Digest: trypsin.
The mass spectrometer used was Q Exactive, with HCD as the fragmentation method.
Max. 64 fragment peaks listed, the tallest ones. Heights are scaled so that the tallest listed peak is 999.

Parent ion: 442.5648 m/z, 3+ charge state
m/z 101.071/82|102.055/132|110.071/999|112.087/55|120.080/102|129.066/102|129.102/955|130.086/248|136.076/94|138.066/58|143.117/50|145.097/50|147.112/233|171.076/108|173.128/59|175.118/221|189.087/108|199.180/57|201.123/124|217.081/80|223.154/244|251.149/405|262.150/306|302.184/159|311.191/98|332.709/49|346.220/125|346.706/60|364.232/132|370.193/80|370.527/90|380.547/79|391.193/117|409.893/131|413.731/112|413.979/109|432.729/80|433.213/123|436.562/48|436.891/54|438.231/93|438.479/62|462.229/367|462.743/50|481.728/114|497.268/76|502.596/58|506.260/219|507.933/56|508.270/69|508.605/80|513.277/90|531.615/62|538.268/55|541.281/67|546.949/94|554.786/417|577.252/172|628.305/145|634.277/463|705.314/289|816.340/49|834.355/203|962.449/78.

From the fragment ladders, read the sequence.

Given a precursor m/z of 442.5648 and a charge of 3+, the neutral mass equals 1324.673 Da.

y series read C-terminus first; origin at water plus a proton (19.018):
y1 175.118: +156.100 = R
y2 262.150: +87.032 = S
y3 391.193: +129.043 = E
y4 462.229: +71.036 = A
y5 577.252: +115.023 = D
y6 634.277: +57.025 = G
y7 705.314: +71.037 = A
y8 834.355: +129.041 = E
y9 962.449: +128.094 = K
From: last y ion; to: whole peptide (MH+); difference: 363.23 = a gap of unknown composition

b ladder as read from the N-terminus, with a proton (1.007) as the base:
b2 251.149: +250.142 = maybe H + L/I; order not shown
b3 364.232: +113.083 = L/I

Together the steps give [gap 250.142]LKEAGDAESR, with each open stretch written as its mass. L stands for leucine or isoleucine, which have the same mass.

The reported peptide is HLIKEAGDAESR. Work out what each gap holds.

250.142 = HL (calculated 250.143)
The peptide's calculated mass is 1324.674 Da.

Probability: 0.99
Fragment matches: 110.071 (H immonium); 634.277 (y6); 251.149 (b2); 462.229 (y4); 262.150 (y2); 705.314 (y7); 223.154 (a2); 175.118 (y1); 834.355 (y8); 577.252 (y5); 302.184 (b5-H2O^2); 364.232 (b3); 102.055 (E immonium); 346.220 (b3-H2O); 391.193 (y3); 481.728 (y9^2); 189.087 (internal-ES-CO); 129.066 (internal-AG); 311.191 (b5^2); 101.071 (internal-AG-CO); 432.729 (b8^2); 217.081 (internal-ES); 962.449 (y9); 346.706 (b6^2); 538.268 (y10^2); 112.087 (R-NH3 immonium); 436.891 (precursor-NH3^3); 816.340 (y8-H2O); 436.562 (precursor-H2O^3)